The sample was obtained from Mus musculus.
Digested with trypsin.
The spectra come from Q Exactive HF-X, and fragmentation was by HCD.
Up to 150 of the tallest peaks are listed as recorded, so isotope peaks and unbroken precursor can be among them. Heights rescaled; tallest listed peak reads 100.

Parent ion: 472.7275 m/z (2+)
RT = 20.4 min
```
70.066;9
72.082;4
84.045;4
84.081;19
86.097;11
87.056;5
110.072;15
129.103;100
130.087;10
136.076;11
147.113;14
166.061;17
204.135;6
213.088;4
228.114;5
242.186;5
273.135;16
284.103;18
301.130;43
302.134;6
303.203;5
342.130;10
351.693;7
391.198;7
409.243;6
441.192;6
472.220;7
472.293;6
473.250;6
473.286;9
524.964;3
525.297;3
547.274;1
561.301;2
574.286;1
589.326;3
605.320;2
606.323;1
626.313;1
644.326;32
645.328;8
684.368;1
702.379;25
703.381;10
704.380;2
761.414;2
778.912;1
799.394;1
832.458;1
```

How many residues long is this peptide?
Peptide length = 8 residues.

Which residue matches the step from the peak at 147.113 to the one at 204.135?
Peak-to-peak difference 57.022; matches glycine (G), residue mass 57.021.

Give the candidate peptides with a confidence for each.
YHPDEVGK
ID confidence: 99%

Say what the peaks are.
70.066 = immonium P; 72.082 = immonium V; 84.045 = immonium E-H2O; 84.081 = immonium K-NH3; 110.072 = immonium H; 129.103 = y1-H2O; 130.087 = y1-NH3; 136.076 = immonium Y; 147.113 = y1; 204.135 = y2; 273.135 = a2; 301.130 = b2; 302.134 = b2 isotope; 303.203 = y3; 342.130 = int PDE; 391.198 = y7^2+; 547.274 = y5; 626.313 = y6-H2O; 644.326 = y6; 645.328 = y6 isotope